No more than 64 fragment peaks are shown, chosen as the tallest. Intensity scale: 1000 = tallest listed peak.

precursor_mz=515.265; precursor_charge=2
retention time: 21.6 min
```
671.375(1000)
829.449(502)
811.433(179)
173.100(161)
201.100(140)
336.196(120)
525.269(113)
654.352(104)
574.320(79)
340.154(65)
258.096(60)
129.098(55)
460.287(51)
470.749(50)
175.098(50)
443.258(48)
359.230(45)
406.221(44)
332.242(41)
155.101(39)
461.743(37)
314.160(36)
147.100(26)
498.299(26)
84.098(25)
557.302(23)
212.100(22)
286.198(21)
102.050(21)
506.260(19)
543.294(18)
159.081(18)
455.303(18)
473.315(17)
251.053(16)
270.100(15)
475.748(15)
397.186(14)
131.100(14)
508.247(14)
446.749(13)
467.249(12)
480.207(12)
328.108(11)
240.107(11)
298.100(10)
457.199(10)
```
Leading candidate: AEGTPNQGKK
Match probability: 90%
Mods: none
Theoretical neutral mass: 1028.5251 Da
Matched intensity: 65%
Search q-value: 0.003
From protein: Ribosome-binding protein 1 (RRBP1, Q9P2E9)
Taxon: Homo sapiens
Observed mass: 1028.515 Da
Order not fixed by the main ion series: A1-E2, G3-T4, Q7-K10
Fragment assignments: 212.10 -> internal PN, 336.20 -> y(6)++, 406.22 -> y(8)-H2O++, 443.26 -> y(4)-NH3, 460.29 -> y(4), 470.75 -> y(9)-H2O++, 506.26 -> p-H2O++, 557.30 -> y(5)-NH3, 574.32 -> y(5), 654.35 -> y(6)-NH3, 671.38 -> y(6), 811.43 -> y(8)-H2O, 829.45 -> y(8)

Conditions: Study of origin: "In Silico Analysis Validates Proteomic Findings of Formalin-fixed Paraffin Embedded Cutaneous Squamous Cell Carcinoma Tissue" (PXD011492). Sample species: Homo sapiens. Sample conditions: material: skin tissue, formalin-fixed paraffin-embedded, laser-capture microdissected; clinical group: cutaneous squamous cell carcinoma tumor. The protease used was trypsin. MS used: LTQ Orbitrap.